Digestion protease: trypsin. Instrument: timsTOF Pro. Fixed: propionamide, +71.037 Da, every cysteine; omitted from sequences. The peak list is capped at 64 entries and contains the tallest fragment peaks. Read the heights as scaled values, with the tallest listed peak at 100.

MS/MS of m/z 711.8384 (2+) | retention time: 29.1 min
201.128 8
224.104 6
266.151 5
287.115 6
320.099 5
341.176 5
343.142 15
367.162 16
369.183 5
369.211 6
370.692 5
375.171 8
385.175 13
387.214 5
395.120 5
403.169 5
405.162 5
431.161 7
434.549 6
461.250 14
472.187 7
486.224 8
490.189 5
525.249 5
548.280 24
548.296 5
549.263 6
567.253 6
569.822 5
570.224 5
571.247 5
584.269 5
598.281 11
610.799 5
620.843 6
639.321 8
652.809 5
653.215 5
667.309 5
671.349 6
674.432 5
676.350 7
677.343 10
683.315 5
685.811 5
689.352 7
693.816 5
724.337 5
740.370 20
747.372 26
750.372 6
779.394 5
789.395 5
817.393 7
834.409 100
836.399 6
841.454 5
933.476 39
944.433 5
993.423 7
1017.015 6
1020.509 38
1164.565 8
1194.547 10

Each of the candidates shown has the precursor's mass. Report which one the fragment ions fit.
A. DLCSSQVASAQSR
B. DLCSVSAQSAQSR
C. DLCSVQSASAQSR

DLCSVSAQSAQSR, choice B.

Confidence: confident
Matched peaks:
* 834.409 = y8
* 933.476 = y9
* 1020.509 = y10
* 747.372 = y7
* 548.280 = y5
* 461.250 = y4
* 1194.547 = y11
* 375.171 = a3
* 817.393 = y8-NH3
* 676.350 = y6
* 472.187 = b4-H2O
* 403.169 = b3
* 490.189 = b4
* 571.247 = b5-H2O